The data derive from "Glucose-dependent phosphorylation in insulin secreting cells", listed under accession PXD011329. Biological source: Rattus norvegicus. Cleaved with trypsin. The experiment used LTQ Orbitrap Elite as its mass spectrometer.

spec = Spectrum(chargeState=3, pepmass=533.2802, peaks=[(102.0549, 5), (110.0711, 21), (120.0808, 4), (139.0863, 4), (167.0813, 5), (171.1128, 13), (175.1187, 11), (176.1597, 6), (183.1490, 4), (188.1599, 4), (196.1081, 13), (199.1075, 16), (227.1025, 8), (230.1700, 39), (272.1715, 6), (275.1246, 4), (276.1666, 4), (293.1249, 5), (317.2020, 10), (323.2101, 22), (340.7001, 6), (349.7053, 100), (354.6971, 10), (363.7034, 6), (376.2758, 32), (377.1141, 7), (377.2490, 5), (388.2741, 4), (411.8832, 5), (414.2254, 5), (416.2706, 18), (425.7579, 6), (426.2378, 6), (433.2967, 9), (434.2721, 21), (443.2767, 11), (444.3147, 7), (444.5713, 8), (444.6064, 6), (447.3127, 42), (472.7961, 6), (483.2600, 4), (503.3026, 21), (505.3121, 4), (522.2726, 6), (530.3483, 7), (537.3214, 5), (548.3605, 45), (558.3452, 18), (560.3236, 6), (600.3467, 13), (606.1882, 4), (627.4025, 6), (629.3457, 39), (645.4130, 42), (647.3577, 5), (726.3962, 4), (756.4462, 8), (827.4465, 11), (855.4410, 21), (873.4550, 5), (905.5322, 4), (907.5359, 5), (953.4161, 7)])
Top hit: [TMT6plex]-SVSGS[Phospho]PEPTAK[TMT6plex] (secure, 99%)
PTMs: a TMT 6/10/11-plex tag on the N-terminus, phosphorylation on S5 and a TMT 6/10/11-plex tag on K11 | Calculated mass: 1596.8166 Da | Error: +1.4 ppm | Bond coverage: 8 of 10 | Organism: Rattus norvegicus | Measured neutral mass: 1596.819 Da | Order not shown by the fragments: S5-E7
Annotated peaks: immonium E (102.0549); int PT-CO (171.1128); int PT (199.1075); int PE (227.1025); whole tag (230.1700); b1 (317.2020); y4^2+ (323.2101); y1 (376.2758); a2 (388.2741); b2 (416.2706); y2 (447.3127); b3 (503.3026); y3-H2O (530.3483); y3 (548.3605); b4 (560.3236); y4-H2O (627.4025); b5-H3PO4 (629.3457); y4 (645.4130); b6-H3PO4 (726.3962); y5-H2O (756.4462); b7-H3PO4 (855.4410); b7 (953.4161)